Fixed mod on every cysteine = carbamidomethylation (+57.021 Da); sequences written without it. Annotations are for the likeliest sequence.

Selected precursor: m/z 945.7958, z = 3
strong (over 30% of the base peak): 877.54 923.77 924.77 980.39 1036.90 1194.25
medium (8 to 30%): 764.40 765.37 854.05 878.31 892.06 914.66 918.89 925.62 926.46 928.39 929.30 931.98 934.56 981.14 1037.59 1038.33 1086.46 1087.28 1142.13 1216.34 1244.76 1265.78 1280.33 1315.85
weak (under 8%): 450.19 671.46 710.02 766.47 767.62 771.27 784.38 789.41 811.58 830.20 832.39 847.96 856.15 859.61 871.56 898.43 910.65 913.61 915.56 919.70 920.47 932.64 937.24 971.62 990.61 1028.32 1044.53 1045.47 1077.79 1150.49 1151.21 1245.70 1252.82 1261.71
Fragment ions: 771.27 = y6, 1044.53 = y9 +GTD, 923.77 = y16++, 980.39 = y17++ +L, 1036.90 = y18++ +L, 1086.46 = y19++ +V, 450.19 = b4, 764.40 = b7 +SQV, 877.54 = b8 +L, 990.61 = b9 +L, 832.39 = b15++, 924.77 = b17++ +QG, 914.66 = y16-H2O++
Assignment: (carb)-YAATSQVLLPSKDVM(ox)QGTDEHVVCK (75%)
Neutral mass: 2834.366 Da

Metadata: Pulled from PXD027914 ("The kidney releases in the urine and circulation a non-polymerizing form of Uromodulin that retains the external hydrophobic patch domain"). This one is from Homo sapiens. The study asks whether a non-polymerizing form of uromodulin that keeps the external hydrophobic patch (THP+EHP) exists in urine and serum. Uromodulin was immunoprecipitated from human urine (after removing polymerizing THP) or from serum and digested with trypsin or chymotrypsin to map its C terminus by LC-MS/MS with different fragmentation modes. Sample details: method: Orbitrap Fusion Lumos, trypsin digest, CID. Digest: trypsin. Fragmented by CID. Fragment m/z values are accurate only to about 0.5.